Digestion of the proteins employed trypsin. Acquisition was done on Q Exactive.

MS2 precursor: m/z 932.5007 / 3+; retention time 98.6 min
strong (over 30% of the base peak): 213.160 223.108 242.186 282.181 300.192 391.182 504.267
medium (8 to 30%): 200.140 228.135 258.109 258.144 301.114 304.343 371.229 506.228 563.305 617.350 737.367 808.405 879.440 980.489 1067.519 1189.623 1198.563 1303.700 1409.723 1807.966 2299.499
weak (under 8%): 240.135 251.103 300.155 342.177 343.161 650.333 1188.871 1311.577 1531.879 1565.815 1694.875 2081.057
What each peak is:
* 391.182 = y(3) +KDE
* 504.267 = y(4) +L
* 617.350 = y(5) +L
* 1409.723 = y(12)
* 1565.815 = y(14) +GV
* 213.160 = b(2) +IV
* 300.192 = b(3) +S
* 282.181 = b(3)-H2O
* 223.108 = internal SY-CO
* 242.186 = internal LK
* 251.103 = internal SY
* 300.155 = internal GEL
* 301.114 = internal NGE
Proposed peptide: IVSYNGELLLQGVHDNVDIVLLKDE, 90%
Mods: none
Formula: C125H203N31O41
Theoretical neutral mass: 2794.4753 Da
Bonds covered: 7 of 24
Order taken from the database: I1-V2, Y4-Q11, G12-V13, H14-V20, K23-E25